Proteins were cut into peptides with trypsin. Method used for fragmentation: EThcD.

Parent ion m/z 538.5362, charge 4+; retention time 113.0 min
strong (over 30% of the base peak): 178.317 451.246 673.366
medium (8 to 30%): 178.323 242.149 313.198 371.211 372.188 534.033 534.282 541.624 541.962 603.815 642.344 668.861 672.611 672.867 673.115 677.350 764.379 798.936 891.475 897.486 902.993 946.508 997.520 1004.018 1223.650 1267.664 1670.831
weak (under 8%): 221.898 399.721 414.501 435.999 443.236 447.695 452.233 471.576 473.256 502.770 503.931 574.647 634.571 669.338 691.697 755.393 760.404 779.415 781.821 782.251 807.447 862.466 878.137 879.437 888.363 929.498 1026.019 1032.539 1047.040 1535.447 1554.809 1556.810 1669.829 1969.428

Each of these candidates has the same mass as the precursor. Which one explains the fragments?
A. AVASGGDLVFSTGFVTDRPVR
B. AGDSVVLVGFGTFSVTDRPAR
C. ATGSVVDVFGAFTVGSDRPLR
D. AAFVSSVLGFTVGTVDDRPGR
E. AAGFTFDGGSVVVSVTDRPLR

AGDSVVLVGFGTFSVTDRPAR, option B.

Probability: 99%
Annotated peaks: 242.149 is z4++, 399.721 is z7++, 443.236 is z8++, 451.246 is y8++, 503.931 is y14+++, 534.033 is parent-H2O++++, 534.282 is parent-NH3++++, 541.624 is y15+++, 541.962 is y15+++ M+1, 574.647 is y16+++, 603.815 is y11++, 642.344 is b7+, 669.338 is z12++, 677.350 is y12++, 755.393 is y14++, 902.993 is z17++, 946.508 is z18++, 997.520 is c20++, 1004.018 is z19++, 1032.539 is z9+, 1267.664 is c13+, 1554.809 is c16+, 1669.829 is c17+